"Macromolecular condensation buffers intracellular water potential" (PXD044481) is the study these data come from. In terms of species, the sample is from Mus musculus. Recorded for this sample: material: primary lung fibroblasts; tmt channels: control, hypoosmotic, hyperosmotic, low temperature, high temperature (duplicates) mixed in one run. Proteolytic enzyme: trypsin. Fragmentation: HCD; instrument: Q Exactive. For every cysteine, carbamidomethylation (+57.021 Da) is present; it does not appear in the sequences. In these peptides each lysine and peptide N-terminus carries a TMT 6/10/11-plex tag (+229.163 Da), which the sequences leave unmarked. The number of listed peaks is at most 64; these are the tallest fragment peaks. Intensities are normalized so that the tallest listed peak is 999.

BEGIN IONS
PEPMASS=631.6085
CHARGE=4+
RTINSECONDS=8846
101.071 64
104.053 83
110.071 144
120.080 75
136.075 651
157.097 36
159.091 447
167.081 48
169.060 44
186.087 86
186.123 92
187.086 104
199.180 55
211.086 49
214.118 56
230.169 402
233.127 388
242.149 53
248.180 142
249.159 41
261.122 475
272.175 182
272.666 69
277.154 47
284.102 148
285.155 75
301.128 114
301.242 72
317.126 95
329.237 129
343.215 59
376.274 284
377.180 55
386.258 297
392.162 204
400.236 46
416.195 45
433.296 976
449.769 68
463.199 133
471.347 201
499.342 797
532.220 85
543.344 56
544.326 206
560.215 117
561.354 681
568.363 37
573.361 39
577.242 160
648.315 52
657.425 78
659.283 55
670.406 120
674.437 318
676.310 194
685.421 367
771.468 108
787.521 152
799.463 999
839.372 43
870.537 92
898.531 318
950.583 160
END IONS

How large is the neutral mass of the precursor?
The value is 2522.405 Da, the product of (m/z − 1.00728) and 4.

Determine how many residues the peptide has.
Residue count: 18.

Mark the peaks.
799.46 = b5, 433.30 = y2, 499.34 = b3, 561.35 = y3, 136.08 = immonium Y, 261.12 = int PY, 159.09 = immonium W, 230.17 = intact tag, 233.13 = int PY-28, 685.42 = b4, 898.53 = b6, 674.44 = y4, 386.26 = b2, 376.27 = y1, 544.33 = y3-17, 392.16 = int PYM, 471.35 = a3, 676.31 = int PYMANV, 950.58 = y6, 577.24 = int PYMAN, 787.52 = y5, 463.20 = int PYMA, 329.24 = b1, 301.13 = int WN, 771.47 = a5, 317.13 = int MAN, 870.54 = a6, 186.12 = int NV-28, 186.09 = int AN, 104.05 = immonium M, 657.43 = a4, 285.16 = int ANV, 301.24 = a1, 272.67 = y3-17(2+), 101.07 = immonium Q, 543.34 = y3-18, 214.12 = int NV, 377.18 = int NVY, 242.15 = int IQ, 277.15 = int YL, 416.20 = int MANV, 249.16 = int YL-28

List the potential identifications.
1) VGIWNVPYMANVYLIQGK: very high, 99%

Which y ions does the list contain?
y1, y2, y3, y4, y5 and y6.

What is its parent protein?
Procollagen-lysine,2-oxoglutarate 5-dioxygenase 2 (Plod2, Q9R0B9), residues 453 to 470.

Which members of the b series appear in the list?
b1, b2, b3, b4, b5 and b6.

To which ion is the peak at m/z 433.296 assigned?
m/z 433.296 represents y2, namely the last 2 residues (GK), charge 1+.